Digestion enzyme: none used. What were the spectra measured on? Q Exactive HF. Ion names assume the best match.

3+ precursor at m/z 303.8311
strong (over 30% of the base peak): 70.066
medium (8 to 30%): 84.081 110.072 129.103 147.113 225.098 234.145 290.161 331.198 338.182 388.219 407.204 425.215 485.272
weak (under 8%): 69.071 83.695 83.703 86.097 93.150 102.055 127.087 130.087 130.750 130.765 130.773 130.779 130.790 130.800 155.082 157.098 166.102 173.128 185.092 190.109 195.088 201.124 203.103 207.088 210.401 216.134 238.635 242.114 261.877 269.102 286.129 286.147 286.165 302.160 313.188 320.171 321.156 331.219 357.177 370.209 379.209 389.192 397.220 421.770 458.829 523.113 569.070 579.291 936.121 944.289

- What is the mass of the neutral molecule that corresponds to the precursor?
  Result 908.471 Da; calc: (m/z − 1.00728) × 3.

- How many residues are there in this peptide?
  9 amino acid residues.

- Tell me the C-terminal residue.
  Lysine, K.

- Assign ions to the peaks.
  imm P = 70.066, y4 = 388.219, imm H = 110.072, b4-H2O = 407.204, b4 = 425.215, y5 = 485.272, b2 = 225.098, y3 = 331.198, b3 = 338.182, y2 = 234.145, y1-H2O = 129.103, imm K-NH3 = 84.081, y1 = 147.113, internal PG-CO = 127.087, internal PG = 155.082, y1-NH3 = 130.087, b3-H2O = 320.171, y2-H2O = 216.134, y3-H2O(2+) = 157.098, y4-H2O = 370.209, internal SP = 185.092, y3-H2O = 313.188, imm L/I = 86.097, b2-H2O = 207.088, internal SL = 201.124, internal SPG = 242.114, a4 = 397.220, y3(2+) = 166.102, internal SL-CO = 173.128, b6 = 579.291

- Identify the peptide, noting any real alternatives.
    HSLSPGPSK (99%)

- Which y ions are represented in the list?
  y1, y2, y3, y4 and y5.

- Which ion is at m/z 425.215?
  m/z 425.215 = b4; the first 4 residues (HSLS), charge 1+.

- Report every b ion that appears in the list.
  b2, b3, b4 and b6.